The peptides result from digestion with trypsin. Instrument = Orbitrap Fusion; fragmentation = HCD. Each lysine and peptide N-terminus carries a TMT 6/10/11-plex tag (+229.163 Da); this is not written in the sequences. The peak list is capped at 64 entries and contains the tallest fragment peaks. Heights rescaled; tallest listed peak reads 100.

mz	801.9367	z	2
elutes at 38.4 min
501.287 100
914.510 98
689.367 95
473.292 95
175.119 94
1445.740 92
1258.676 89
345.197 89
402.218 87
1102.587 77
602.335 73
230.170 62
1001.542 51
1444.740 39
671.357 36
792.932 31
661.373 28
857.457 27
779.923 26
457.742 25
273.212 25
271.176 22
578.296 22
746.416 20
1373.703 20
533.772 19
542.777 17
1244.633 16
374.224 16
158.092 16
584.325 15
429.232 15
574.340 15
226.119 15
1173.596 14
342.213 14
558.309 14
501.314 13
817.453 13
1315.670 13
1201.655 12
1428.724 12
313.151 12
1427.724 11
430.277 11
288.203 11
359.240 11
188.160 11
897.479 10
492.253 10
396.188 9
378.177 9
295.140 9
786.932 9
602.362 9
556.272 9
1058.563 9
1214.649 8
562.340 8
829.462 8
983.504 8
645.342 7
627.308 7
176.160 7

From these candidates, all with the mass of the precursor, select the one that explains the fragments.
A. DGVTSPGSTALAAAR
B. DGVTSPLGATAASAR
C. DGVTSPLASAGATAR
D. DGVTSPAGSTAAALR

(D)
The b and y ions that match come to 13 for A, 12 for B, 12 for C and 22 for D.

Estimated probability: 0.99
Assigned peaks:
| m/z | ion |
|---|---|
| 175.119 | y1+ |
| 288.203 | y2+ |
| 359.240 | y3+ |
| 430.277 | y4+ |
| 501.314 | y5+ |
| 602.362 | y6+ |
| 746.416 | y8+ |
| 817.453 | y9+ |
| 914.510 | y10+ |
| 1001.542 | y11+ |
| 1102.587 | y12+ |
| 1201.655 | y13+ |
| 1258.676 | y14+ |
| 345.197 | b1+ |
| 402.218 | b2+ |
| 501.287 | b3+ |
| 602.335 | b4+ |
| 689.367 | b5+ |
| 857.457 | b7+ |
| 1173.596 | b11+ |
| 1244.633 | b12+ |
| 1315.670 | b13+ |
| 158.092 | y1-NH3+ |
| 271.176 | y2-NH3+ |
| 342.213 | y3-NH3+ |
| 897.479 | y10-NH3+ |
| 584.325 | b4-H2O+ |
| 671.357 | b5-H2O+ |
| 983.504 | b9-H2O+ |
| 374.224 | a2+ |
| 473.292 | a3+ |
| 574.340 | a4+ |
| 661.373 | a5+ |
| 829.462 | a7+ |
| 792.932 | parent-H2O++ |
| 226.119 | int PAG |
| 313.151 | int SPAG |
| 230.170 | whole tag |